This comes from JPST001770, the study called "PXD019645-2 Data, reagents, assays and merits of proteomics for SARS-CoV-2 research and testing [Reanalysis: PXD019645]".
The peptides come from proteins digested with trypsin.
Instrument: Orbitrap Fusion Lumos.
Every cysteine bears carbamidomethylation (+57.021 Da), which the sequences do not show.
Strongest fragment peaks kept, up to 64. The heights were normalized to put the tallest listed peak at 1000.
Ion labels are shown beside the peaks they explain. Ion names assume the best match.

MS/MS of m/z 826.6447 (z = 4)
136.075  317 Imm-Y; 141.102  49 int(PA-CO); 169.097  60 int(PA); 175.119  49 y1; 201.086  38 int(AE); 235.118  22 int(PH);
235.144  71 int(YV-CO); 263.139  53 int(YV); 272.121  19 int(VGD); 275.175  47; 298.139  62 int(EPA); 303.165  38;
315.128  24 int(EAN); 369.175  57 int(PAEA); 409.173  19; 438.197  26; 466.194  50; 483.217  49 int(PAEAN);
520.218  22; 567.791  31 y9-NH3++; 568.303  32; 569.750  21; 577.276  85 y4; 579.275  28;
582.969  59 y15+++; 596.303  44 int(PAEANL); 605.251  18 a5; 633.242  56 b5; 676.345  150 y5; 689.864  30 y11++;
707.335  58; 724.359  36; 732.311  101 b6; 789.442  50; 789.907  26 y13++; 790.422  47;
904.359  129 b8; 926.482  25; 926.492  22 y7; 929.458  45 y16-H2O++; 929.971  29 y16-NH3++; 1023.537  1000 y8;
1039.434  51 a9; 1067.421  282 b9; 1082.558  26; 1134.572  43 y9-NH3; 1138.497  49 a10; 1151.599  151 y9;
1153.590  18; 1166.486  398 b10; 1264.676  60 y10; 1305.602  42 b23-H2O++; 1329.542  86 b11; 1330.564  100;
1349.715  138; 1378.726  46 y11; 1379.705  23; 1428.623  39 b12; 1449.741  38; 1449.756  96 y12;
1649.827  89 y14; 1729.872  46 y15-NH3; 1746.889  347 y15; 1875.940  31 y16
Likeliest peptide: NSMYHVGDYVYVEPAEANLQPHIVCIER
Confidence in the match: 0.99
Mods: only the fixed ones; Molecular formula: C146H219N39O45S2; Theoretical neutral mass: 3302.5489 Da; Explained intensity: 84%; Cleavages seen: 19 of 27